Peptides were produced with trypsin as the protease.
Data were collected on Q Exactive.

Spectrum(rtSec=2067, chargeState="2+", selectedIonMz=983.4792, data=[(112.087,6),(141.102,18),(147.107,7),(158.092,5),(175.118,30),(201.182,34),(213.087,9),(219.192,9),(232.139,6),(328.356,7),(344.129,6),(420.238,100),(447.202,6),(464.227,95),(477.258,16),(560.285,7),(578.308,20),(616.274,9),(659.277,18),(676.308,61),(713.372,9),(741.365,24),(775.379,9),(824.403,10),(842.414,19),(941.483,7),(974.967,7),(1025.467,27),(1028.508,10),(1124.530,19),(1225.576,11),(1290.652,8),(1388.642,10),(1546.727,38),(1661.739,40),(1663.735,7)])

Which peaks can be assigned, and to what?
112.087 Imm-R-17, 158.092 y(1)-17, 175.118 y(1), 213.087 int PD, 232.139 y(2), 420.238 b(1), 477.258 b(2), 578.308 b(3), 713.372 a(4), 741.365 b(4), 775.379 y(7), 824.403 b(5)-18, 842.414 b(5), 941.483 b(6), 974.967 p-17^2, 1025.467 y(9), 1028.508 b(7), 1124.530 y(10), 1225.576 y(11), 1388.642 y(12), 1546.727 y(14)

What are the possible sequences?
1) (itraq8)-DGTYTVSYLPDMSGR | 99%

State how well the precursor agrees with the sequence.
Theoretical m/z = 983.4801, thus error = -0.9 ppm.

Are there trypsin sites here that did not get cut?
No.

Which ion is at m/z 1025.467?
The signal at m/z 1025.467 corresponds to y(9), namely the last 9 residues (SYLPDMSGR), charge 1+.